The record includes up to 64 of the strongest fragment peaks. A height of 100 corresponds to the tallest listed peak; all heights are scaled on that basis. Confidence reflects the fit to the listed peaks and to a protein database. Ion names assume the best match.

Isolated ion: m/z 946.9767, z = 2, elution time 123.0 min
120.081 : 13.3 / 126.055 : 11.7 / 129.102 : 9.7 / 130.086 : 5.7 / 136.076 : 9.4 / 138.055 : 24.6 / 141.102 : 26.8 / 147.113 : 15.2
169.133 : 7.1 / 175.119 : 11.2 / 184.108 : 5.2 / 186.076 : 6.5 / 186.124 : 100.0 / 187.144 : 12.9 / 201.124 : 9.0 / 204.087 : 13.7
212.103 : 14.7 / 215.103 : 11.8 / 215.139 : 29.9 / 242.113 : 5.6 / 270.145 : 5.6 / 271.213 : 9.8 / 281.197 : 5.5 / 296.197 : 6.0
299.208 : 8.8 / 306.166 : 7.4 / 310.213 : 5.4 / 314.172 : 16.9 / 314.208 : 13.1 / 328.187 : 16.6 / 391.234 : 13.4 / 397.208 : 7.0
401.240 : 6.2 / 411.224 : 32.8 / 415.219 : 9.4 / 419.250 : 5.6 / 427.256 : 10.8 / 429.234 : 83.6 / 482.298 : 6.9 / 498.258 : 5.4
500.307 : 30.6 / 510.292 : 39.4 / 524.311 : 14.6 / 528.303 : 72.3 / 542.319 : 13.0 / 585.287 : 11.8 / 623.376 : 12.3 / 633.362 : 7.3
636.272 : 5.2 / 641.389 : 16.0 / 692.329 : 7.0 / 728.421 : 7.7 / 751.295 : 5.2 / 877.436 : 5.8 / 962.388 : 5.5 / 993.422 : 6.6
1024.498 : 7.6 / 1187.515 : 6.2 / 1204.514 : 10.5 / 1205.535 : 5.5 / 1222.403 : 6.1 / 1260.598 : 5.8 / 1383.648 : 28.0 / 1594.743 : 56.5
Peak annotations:
y1 +K: 147.113
y3 +PF: 391.234
y5 +LE: 633.362
y7 +ED: 877.436
y8 +F: 1024.498
y11 +PDF: 1383.648
y11 2+: 692.329
y13 +PN: 1594.743
b1 +[Carbamidomethyl]-K: 186.124
b2 +I: 299.208
b10: 1260.598
y1-H2O: 129.102
y1-NH3: 130.086
b2-H2O: 281.197
a2: 271.213
int(PDFFED): 751.295
F immonium: 120.081
Call: [Carbamidomethyl]-KIPNPDFFEDLEPFK (confidence 0.55) / K[Carbamidomethyl]IPNPDFFEDLEPFK (confidence 0.35)
Observed mass: 1891.939 Da

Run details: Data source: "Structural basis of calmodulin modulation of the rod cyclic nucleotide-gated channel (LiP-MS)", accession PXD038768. Taxonomy: Bos taurus. Enzyme used for proteolysis: trypsin. Acquisition details: instrument Orbitrap Exploris 480, fragmentation HCD.